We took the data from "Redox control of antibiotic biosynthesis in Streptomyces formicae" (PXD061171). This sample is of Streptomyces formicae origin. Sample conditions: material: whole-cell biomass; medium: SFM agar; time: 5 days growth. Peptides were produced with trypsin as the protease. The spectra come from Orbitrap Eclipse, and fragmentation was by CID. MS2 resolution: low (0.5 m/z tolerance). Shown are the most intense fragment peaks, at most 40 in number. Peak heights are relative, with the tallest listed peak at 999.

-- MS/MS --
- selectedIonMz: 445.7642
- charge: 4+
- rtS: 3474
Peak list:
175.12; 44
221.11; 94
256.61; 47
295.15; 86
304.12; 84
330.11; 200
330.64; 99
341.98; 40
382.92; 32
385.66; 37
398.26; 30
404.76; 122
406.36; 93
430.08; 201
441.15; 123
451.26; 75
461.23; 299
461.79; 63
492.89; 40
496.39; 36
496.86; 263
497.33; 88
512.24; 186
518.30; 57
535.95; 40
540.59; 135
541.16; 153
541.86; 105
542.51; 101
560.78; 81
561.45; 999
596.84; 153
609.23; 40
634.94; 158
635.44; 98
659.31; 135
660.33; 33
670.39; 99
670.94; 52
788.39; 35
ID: (tmtpro)-K(tmtpro)ALAEFAHER - 99%
Modified residues: a TMTpro tag on the N-terminus and a TMTpro tag on K1; Formula: C68[13C]14H132N18[15N]4O21; Calculated monoisotopic mass: 1779.0288 Da; Share of listed intensity explained: 63%; Backbone bonds with an ion: 8 of 9; Observed mass: 1779.028 Da; Stretches of unproven order: K1-A2
Matched peaks: 561.45 b5++; 461.23 b3++; 496.86 b4++; 430.08 y7++; 330.11 y5++; 512.24 y4; 634.94 b6++; 659.31 y5; 441.15 y3; 404.76 b2++; 670.39 b7++; 304.12 y2; 256.61 y4++; 175.12 y1; 385.66 y6-H2O++; 788.39 y6; 660.33 y5 M+1